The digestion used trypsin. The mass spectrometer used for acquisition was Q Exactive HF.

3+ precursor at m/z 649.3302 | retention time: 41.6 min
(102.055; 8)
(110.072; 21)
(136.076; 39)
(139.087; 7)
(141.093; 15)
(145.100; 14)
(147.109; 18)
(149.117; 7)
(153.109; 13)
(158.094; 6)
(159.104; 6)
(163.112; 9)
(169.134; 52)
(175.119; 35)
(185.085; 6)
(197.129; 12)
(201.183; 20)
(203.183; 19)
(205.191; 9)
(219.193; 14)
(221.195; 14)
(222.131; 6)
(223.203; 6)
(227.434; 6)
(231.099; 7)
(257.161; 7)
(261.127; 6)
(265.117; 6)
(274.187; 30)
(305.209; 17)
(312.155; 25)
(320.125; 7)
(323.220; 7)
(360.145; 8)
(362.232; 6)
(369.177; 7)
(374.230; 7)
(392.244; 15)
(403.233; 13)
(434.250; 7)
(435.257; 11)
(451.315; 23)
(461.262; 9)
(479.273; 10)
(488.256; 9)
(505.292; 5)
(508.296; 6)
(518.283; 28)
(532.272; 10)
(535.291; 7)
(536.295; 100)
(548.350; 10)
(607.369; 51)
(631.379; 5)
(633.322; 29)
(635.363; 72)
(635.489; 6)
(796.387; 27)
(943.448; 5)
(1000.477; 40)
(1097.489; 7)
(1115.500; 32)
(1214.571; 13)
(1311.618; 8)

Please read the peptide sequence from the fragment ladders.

Precursor (3+) at m/z 649.3302: neutral mass 1944.969 Da.

y ladder from the C-terminus, baseline water + proton = 19.018:
y1 175.119: +156.101 = R
y2 274.187: +99.068 = V
y3 403.233: +129.046 = E
y4 532.272: +129.039 = E
y5 633.322: +101.050 = T
y6 796.387: +163.065 = Y
y7 943.448: +147.061 = F
y8 1000.477: +57.029 = G
y9 1115.500: +115.023 = D
y10 1214.571: +99.071 = V
y11 1311.618: +97.047 = P
Step from the final y ion to the whole peptide (MH+): 634.36 = residues left unassigned

The b ions, taken from the N-terminus, build up from a proton (1.007):
b1 392.244: +391.237 = S with the terminal +304.21
b2 479.273: +87.029 = S
b3 536.295: +57.022 = G
b4 635.363: +99.068 = V

The matched peptide is [+304.2054]-SSGVPVDGFYTEEVR, calculated mass 1944.974 Da.

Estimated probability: 99%
Peaks accounted for: 536.295 -> b3+, 635.363 -> b4+, 169.134 -> int. VP-CO, 607.369 -> a4+, 1000.477 -> y8+, 136.076 -> imm Y, 175.119 -> y1+, 1115.500 -> y9+, 274.187 -> y2+, 633.322 -> y5+, 518.283 -> b3-H2O+, 796.387 -> y6+, 312.155 -> int. PVD, 392.244 -> b1+, 1214.571 -> y10+, 403.233 -> y3+, 197.129 -> int. VP, 479.273 -> b2+, 532.272 -> y4+, 461.262 -> b2-H2O+, 102.055 -> imm E, 1311.618 -> y11+, 320.125 -> int. DGF, 369.177 -> int. PVDG, 231.099 -> int. TE, 257.161 -> y2-NH3+, 1097.489 -> y9-H2O+, 158.094 -> y1-NH3+, 508.296 -> a3+, 265.117 -> int. YT, 943.448 -> y7+